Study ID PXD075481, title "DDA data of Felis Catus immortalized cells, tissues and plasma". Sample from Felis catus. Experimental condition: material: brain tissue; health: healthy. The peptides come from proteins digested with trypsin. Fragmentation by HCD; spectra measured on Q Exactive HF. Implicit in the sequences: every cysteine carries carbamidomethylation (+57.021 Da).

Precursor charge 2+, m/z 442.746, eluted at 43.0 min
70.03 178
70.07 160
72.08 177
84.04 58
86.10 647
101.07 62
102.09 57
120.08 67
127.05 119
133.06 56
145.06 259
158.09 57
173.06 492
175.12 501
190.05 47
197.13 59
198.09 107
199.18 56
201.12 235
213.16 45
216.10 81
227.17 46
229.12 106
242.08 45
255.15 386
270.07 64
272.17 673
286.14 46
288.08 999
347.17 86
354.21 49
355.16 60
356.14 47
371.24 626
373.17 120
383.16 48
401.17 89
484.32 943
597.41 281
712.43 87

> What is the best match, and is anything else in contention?
N[+0.9840]GDLLVPR
ID confidence: very high

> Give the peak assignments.
immonium P: 70.07
immonium V: 72.08
immonium L/I: 86.10
a2: 145.06
y1-NH3: 158.09
b2: 173.06
y1: 175.12
VP internal: 197.13
LL-CO internal: 199.18
DL-CO internal: 201.12
LV internal: 213.16
LL internal: 227.17
DL internal: 229.12
y2-NH3: 255.15
b3-H2O: 270.07
y2: 272.17
GDL internal: 286.14
b3: 288.08
y3-NH3: 354.21
y3: 371.24
a4: 373.17
b4-H2O: 383.16
b4: 401.17
y4: 484.32
y5: 597.41
y6: 712.43

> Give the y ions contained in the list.
y1, y2, y3, y4, y5 and y6.

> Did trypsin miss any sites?
No.

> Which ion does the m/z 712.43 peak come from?
m/z 712.43 = y6; the last 6 residues (DLLVPR), charge 1+.

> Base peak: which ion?
m/z: 288.08 | Ion: b3 | Description: the first 3 residues (NGD), charge 1+